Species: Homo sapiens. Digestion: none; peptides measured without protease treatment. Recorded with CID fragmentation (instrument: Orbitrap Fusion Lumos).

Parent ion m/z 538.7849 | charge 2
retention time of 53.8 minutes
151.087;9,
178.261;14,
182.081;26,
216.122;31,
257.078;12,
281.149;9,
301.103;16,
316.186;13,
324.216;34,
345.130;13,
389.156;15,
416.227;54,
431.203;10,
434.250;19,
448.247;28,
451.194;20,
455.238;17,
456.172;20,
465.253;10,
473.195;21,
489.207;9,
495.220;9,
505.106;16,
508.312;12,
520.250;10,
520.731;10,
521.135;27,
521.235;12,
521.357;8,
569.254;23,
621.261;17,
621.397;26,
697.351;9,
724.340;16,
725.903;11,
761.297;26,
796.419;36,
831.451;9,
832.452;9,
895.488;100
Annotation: 182.081 is y1 | 281.149 is y2 | 508.312 is y4 | 621.397 is y5 | 456.172 is b4 | 569.254 is b5 | 697.351 is b6 | 796.419 is b7 | 895.488 is b8 | 448.247 is b8^2+
Plausible peptides:
* DPNEIKVVY: high
PTMs: none; Molecular formula: C49H77N11O16; Calculated monoisotopic mass: 1075.5550 Da; Error: +0.3 ppm; Explained intensity: 37%; Cleavages seen: 5 of 8; Species: Homo sapiens; Order taken from the database: D1-E4